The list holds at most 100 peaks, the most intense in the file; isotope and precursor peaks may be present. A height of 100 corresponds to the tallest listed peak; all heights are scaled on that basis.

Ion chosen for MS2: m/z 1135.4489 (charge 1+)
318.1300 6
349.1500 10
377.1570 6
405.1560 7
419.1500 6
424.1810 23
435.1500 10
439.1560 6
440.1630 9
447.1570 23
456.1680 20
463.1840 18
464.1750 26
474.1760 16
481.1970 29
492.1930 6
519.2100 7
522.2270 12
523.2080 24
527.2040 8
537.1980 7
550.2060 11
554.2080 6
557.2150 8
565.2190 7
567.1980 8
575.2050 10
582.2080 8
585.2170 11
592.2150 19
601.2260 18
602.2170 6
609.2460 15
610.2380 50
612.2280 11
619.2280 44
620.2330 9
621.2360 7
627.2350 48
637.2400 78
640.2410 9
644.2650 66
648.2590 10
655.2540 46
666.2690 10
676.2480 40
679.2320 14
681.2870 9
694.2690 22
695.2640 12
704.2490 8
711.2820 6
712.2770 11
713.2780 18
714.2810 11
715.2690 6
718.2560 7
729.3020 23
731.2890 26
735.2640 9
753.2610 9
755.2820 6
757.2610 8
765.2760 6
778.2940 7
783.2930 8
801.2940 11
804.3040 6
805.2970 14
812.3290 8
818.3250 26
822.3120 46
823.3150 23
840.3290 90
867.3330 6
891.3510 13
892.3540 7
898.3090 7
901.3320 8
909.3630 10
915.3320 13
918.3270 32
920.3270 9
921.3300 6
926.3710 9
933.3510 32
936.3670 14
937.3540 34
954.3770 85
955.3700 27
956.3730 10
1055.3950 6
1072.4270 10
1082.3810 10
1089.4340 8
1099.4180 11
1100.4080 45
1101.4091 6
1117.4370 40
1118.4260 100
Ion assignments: 318.13 [b3], 349.15 [internal-YGQ], 405.16 [b4], 424.18 [y3], 463.18 [y4-H2O], 474.18 [b5-H2O], 481.20 [y4], 492.19 [b5], 627.24 [y5-NH3], 637.24 [b6-H2O], 644.27 [y5], 655.25 [b6], 694.27 [b7-H2O], 695.26 [b7-H2O 13C], 712.28 [b7], 713.28 [y6-H2O], 714.28 [y6-H2O 13C], 731.29 [y6], 801.29 [y7-NH3], 812.33 [a8], 818.33 [y7], 822.31 [b8-H2O], 823.32 [b8-H2O 13C], 840.33 [b8], 915.33 [y8-H2O], 926.37 [a9], 933.35 [y8], 936.37 [b9-H2O], 937.35 [b9-NH3], 954.38 [b9], 955.37 [b9 13C], 956.37 [b9 13C2], 1117.44 [prec-H2O], 1118.43 [prec-NH3]
Candidate: TTDSSYGQNY
How sure: 99%
Chemical formula: C47H66N12O21; Calculated mass: 1134.4465 Da; Error: -4.3 ppm; Intensity explained: 55%; Bonds covered: 8 of 9; Species: Homo sapiens; Order not fixed by the main ion series: none

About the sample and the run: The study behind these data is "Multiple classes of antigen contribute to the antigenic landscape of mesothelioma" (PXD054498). The sample originates from Homo sapiens. Sample conditions: material: pleural effusion cells; clinical group: epithelioid malignant pleural mesothelioma; extract: HLA class I peptides (W6/32 immunoprecipitation). No digest: the peptides were measured without adding a protease. Spectra from Bruker Daltonics timsTOF series.